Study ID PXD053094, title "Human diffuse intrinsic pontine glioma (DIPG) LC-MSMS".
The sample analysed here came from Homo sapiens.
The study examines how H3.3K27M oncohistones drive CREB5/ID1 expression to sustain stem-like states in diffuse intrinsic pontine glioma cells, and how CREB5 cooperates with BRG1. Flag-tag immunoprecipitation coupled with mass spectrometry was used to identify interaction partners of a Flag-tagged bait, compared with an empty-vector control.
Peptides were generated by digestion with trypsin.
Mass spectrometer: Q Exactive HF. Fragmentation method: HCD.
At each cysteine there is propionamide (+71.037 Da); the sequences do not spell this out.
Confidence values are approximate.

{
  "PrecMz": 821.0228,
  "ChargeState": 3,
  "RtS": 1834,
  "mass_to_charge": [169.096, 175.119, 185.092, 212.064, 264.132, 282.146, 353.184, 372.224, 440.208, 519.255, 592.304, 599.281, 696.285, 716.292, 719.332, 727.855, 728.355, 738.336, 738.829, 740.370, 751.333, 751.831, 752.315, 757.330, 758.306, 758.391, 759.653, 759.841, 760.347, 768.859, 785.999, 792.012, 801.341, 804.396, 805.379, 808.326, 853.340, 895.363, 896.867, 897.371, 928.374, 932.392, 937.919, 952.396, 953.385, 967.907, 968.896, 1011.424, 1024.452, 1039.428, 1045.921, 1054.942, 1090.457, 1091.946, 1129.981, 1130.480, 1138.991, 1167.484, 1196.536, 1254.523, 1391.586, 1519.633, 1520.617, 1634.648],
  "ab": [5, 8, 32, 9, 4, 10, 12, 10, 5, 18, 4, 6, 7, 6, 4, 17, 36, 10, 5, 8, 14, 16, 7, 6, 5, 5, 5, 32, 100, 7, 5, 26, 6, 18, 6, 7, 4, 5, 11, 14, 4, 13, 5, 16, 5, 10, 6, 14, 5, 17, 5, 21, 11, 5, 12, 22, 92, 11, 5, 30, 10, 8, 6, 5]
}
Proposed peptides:
1. SPPASSAASADQHSQSGSSSDNTER (prob. 99%)
Mods: none
Theoretical neutral mass: 2460.0385 Da
Bonds covered: 19 of 24
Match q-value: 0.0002
Source protein: YY1-associated factor 2 (YAF2, Q8IY57)
Protein positions: 136-160
Protein's organism: Homo sapiens
Residues whose order the peaks leave open: S18-D21, N22-E24
Peaks accounted for: 169.096 int PA, 175.119 y1, 185.092 b2, 264.132 b3-H2O, 282.146 b3, 353.184 b4, 440.208 b5, 519.255 y4, 696.285 y13++, 738.336 b9-H2O, 792.012 y24+++, 853.340 y16++, 895.363 y8, 896.867 y17++, 897.371 y17++ iso1, 932.392 y18++, 952.396 y9, 967.907 y19++, 1011.424 y20++, 1039.428 y10, 1045.921 y21-H2O++, 1054.942 y21++, 1090.457 y22++, 1129.981 y23-H2O++, 1130.480 y23-NH3++, 1138.991 y23++, 1167.484 y11, 1254.523 y12, 1391.586 y13, 1519.633 y14, 1634.648 y15